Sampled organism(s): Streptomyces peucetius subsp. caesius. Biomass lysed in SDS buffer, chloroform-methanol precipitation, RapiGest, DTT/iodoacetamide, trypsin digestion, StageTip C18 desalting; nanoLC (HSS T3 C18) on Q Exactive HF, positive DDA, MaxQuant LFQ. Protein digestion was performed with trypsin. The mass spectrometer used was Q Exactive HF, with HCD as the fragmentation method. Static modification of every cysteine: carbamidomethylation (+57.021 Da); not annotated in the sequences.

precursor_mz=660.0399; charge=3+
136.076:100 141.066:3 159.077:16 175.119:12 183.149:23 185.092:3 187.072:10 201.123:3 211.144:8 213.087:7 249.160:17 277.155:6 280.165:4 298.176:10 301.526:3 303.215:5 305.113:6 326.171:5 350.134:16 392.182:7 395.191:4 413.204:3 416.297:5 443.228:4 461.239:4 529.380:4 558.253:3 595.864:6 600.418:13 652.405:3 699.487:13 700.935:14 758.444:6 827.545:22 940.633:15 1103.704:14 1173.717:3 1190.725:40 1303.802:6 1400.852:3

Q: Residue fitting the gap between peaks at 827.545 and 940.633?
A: Peak-to-peak difference 113.088; matches leucine or isoleucine (L/I), residue mass 113.084.

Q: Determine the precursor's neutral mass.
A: 1977.098 Da. Working: subtract the proton mass 1.00728 from the m/z, then multiply by 3.

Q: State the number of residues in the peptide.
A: It has 17 residues.

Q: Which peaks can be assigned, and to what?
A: 175.119 [y1 +R], 303.215 [y2 +K], 416.297 [y3 +L], 529.380 [y4 +L], 600.418 [y5 +A], 699.487 [y6 +V], 827.545 [y7 +Q], 940.633 [y8 +L], 1103.704 [y9 +Y], 1190.725 [y10 +S], 595.864 [y10^2], 1303.802 [y11 +I], 652.405 [y11^2], 1400.852 [y12 +P], 700.935 [y12^2], 758.444 [y13^2 +D], 187.072 [b2 +DA], 350.134 [b3 +Y], 1173.717 [y10-NH3], 159.077 [a2], 183.149 [int. PI-CO], 185.092 [int. DP-CO], 201.123 [int. IS], 211.144 [int. PI], 213.087 [int. DP], 249.160 [int. YL-CO], 277.155 [int. YL], 280.165 [int. PIS-H2O], 298.176 [int. PIS], 326.171 [int. LDP], 392.182 [int. YLD], 413.204 [int. DPIS], 461.239 [int. PISY], 136.076 [Imm-Y]

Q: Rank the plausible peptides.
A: DAYLDPISYLQVALLKR
Confidence: secure, 99%
Not ruled out: n/a

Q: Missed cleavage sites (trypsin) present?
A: Yes, 1: after K16.

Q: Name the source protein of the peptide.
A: Phosphoenolpyruvate carboxylase (ppc, A0ABY6I6E5), residues 859 to 875.